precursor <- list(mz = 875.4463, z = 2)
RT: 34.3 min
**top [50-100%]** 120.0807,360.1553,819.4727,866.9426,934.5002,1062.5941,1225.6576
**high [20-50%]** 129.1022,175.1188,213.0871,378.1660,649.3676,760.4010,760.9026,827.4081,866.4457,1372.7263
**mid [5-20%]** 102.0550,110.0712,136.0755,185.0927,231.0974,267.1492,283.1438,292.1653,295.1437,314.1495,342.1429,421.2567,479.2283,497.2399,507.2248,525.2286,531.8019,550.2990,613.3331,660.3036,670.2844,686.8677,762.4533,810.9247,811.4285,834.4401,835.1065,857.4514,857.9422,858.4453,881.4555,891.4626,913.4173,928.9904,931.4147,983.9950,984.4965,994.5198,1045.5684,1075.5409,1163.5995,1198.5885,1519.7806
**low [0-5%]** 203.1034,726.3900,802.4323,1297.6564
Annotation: [(102.06, "a1"), (120.08, "imm(F)"), (136.08, "imm(Y)"), (175.12, "y1"), (203.10, "a2"), (213.09, "b2-18"), (231.10, "b2"), (267.15, "internal FF-28"), (292.17, "internal YK"), (295.14, "internal FF"), (360.16, "b3-18"), (378.17, "b3"), (421.26, "y3"), (507.22, "b4-18"), (531.80, "y9^2+"), (550.30, "y4"), (613.33, "y10^2+"), (649.37, "y5"), (670.28, "b5-18"), (686.87, "y11^2+"), (760.40, "y12^2+"), (760.90, "y12^2+ M+1"), (762.45, "y6"), (810.92, "y13^2+"), (811.43, "y13^2+ M+1"), (819.47, "y7"), (866.45, "precursor-18^2+"), (866.94, "precursor-18^2+ M+1"), (913.42, "b7-18"), (931.41, "b7"), (934.50, "y8"), (1045.57, "y9-17"), (1062.59, "y9"), (1225.66, "y10"), (1372.73, "y11")]
Interpretation: ETFFYKDGIVEFVR
Reliability: 99%
Other candidates: none in contention
Elemental formula: C84H120N18O23 | Mass error: +0.4 ppm | Protein match: DNA gyrase subunit B (gyrB, B2URM5) | Residues: 233-246

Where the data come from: The sample was obtained from Akkermansia muciniphila ATCC BAA-835. Sample conditions: strain: MucT (ATCC BAA-835); material: cells; medium: basal medium; treatment: vehicle control; time: 21 h. The enzyme used for digestion was trypsin. Setup: Orbitrap Exploris 480, HCD.